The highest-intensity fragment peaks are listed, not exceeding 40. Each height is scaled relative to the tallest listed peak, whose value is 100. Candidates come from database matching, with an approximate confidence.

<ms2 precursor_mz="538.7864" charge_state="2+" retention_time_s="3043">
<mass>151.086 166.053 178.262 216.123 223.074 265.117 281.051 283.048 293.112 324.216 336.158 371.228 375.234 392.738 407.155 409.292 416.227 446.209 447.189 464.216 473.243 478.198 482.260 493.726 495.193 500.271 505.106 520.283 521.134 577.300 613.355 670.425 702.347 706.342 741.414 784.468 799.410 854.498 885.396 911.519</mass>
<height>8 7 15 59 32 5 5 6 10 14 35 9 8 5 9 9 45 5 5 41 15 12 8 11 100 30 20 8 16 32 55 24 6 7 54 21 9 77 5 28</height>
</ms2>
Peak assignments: [(166.053, "y(1) +M[+15.9949]"), (223.074, "y(2) +G"), (336.158, "y(3) +I"), (464.216, "y(4) +Q"), (577.300, "y(5) +L"), (706.342, "y(6) +E"), (371.228, "b(3) +KEL"), (500.271, "b(4) +E"), (613.355, "b(5) +L"), (741.414, "b(6) +Q"), (854.498, "b(7) +I"), (911.519, "b(8) +G"), (446.209, "y(4)-H2O"), (447.189, "y(4)-NH3"), (482.260, "b(4)-H2O")]
Rank 1: KELELQIGM[+15.9949]
P(correct): 99%
Modifications: oxidation on M9 | Share of listed intensity explained: 49% | Bond coverage: 6 of 8 | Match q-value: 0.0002 | Source protein: RUN and FYVE domain-containing protein 1 (RUFY1, Q96T51) | Protein positions: 419-427 | Observed mass: 1075.558 Da | Order taken from the database: K1-L3

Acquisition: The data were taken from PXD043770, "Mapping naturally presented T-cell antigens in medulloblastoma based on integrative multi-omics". This sample is of Homo sapiens origin. Conditions of this sample: material: brain tumor tissue; clinical group: medulloblastoma; extract: HLA class I immunoprecipitation (W6/32). The peptides were analyzed without enzymatic digestion. Instrument: Orbitrap Fusion Lumos, CID.